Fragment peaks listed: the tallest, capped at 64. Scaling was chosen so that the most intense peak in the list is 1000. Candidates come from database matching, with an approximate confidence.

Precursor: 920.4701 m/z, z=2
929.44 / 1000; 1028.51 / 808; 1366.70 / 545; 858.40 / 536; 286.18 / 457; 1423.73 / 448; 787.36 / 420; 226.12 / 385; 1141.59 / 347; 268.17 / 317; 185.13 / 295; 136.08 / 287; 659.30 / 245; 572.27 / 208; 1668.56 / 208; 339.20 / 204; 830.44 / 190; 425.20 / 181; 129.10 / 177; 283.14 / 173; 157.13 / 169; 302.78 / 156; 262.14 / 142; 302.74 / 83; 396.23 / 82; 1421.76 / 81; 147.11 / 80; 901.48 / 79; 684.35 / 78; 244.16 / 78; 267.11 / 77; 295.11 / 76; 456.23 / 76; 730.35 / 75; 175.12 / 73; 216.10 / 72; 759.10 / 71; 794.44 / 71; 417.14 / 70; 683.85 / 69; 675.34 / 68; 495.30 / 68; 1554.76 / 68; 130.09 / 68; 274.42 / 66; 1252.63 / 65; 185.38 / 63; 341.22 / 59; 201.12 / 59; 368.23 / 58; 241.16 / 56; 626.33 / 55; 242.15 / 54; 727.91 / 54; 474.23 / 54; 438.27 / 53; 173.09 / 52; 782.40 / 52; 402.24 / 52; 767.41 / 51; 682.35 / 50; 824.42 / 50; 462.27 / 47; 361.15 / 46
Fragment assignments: y1 at 147.11, y2 at 262.14, y3 at 425.20, y4 at 572.27, y5 at 659.30, y6 at 730.35, y7 at 787.36, y8 at 858.40, y9 at 929.44, y10 at 1028.51, y11 at 1141.59, y13 at 1366.70, y13 2+ at 683.85, y14 at 1423.73, y15 at 1554.76, b2 at 185.13, b3 at 286.18, b5 at 474.23, y1-H2O at 129.10, y1-NH3 at 130.09, y12-NH3 at 1252.63, y13-NH3 2+ at 675.34, b3-H2O at 268.17, b5-H2O at 456.23, b8-H2O at 794.44, a2 at 157.13, internal-AT at 173.09, internal-GAS at 216.10, internal-PQ at 226.12, internal-QL at 242.15, internal-GPQ at 283.14, internal-PQL at 339.20, internal-QLV at 341.22, internal-ATMG at 361.15, internal-GPQL at 396.23, internal-PQLV at 438.27, immonium Y at 136.08
Best hit: LATMGPQLVAAGASFYDK, confident
Calculated mass: 1838.9237 Da | Mass error: +1.1 ppm | Explained intensity: 80% | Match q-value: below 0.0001 | Protein: RH47216p (CG10220, A1Z9W2) | Position in protein: 246-263 | Taxon: Drosophila melanogaster | Observed mass: 1838.926 Da

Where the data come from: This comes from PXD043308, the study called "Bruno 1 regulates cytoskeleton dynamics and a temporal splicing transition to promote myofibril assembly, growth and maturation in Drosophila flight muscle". Species: Drosophila melanogaster. The peptides result from digestion with trypsin. The mass spectrometer used was Q Exactive HF, with HCD as the fragmentation method.